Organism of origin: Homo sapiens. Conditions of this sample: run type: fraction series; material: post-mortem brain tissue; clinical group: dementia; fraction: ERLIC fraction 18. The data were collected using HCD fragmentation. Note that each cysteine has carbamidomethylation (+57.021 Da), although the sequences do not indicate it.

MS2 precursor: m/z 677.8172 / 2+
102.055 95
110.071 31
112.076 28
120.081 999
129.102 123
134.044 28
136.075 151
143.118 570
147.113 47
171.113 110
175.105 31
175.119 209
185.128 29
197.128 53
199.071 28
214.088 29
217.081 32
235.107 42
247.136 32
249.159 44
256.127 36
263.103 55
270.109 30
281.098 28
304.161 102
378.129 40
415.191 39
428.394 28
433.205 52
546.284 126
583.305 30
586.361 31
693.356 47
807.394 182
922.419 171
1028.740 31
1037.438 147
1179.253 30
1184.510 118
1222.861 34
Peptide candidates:
1) GIFDDNFIEER | high, 99%
Calculated mass: 1353.6201 Da
Precursor error: -0.2 ppm
Backbone bonds with an ion: 9 of 10
From protein: Sorting nexin-3 (SNX3, O60493)
Protein positions: 108-118
Measured neutral mass: 1353.620 Da
Residues whose order the peaks leave open: G1-I2
Matched peaks: 175.119 [y(1)], 304.161 [y(2)], 546.284 [y(4)], 693.356 [y(5)], 807.394 [y(6)], 1037.438 [y(8)], 1184.510 [y(9)], 171.113 [b(2)], 433.205 [b(4)], 922.419 [b(8)], 415.191 [b(4)-H2O], 143.118 [a(2)], 235.107 [int(FD-CO)], 263.103 [int(FD)], 378.129 [int(FDD)], 102.055 [E immonium], 120.081 [F immonium]